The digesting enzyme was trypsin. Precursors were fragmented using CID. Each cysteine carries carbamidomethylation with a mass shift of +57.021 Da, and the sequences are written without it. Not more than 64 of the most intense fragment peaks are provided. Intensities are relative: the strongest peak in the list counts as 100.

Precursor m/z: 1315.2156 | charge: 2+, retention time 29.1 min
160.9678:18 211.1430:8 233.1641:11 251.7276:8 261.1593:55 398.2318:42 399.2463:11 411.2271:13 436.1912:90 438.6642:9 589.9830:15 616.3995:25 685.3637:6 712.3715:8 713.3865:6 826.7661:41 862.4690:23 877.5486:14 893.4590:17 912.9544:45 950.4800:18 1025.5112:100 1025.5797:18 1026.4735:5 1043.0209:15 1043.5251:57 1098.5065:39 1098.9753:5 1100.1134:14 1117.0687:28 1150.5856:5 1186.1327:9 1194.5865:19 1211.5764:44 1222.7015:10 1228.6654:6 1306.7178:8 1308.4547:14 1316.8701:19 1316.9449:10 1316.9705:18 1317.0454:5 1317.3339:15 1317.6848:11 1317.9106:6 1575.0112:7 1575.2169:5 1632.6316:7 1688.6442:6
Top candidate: FLPISSSSAADIPVHIQIDAITALK plus a sodium ion in place of a proton (+21.982 Da), site not determined
Assignment confidence: 40%
Lower-ranked matches: another sequence or form (prob. 60%)
Precursor neutral mass: 2628.417 Da
Peak labels:
160.9678 18 unassigned
211.1430 8 unassigned
233.1641 11 a(2)
251.7276 8 unassigned
261.1593 55 b(2)
398.2318 42 unassigned
399.2463 11 unassigned
411.2271 13 unassigned
436.1912 90 unassigned
438.6642 9 unassigned
589.9830 15 unassigned
616.3995 25 y(6)
685.3637 6 unassigned
712.3715 8 unassigned
713.3865 6 unassigned
826.7661 41 unassigned
862.4690 23 unassigned
877.5486 14 unassigned
893.4590 17 b(17)^2
912.9544 45 unassigned
950.4800 18 unassigned
1025.5112 100 unassigned
1025.5797 18 unassigned
1026.4735 5 unassigned
1043.0209 15 b(20)^2
1043.5251 57 unassigned
1098.5065 39 b(11)
1098.9753 5 unassigned
1100.1134 14 unassigned
1117.0687 28 unassigned
1150.5856 5 unassigned
1186.1327 9 unassigned
1194.5865 19 unassigned
1211.5764 44 b(12)
1222.7015 10 y(11)
1228.6654 6 unassigned
1306.7178 8 parent-NH3^2
1308.4547 14 unassigned
1316.8701 19 unassigned
1316.9449 10 unassigned
1316.9705 18 unassigned
1317.0454 5 unassigned
1317.3339 15 unassigned
1317.6848 11 unassigned
1317.9106 6 unassigned
1575.0112 7 unassigned
1575.2169 5 unassigned
1632.6316 7 unassigned
1688.6442 6 unassigned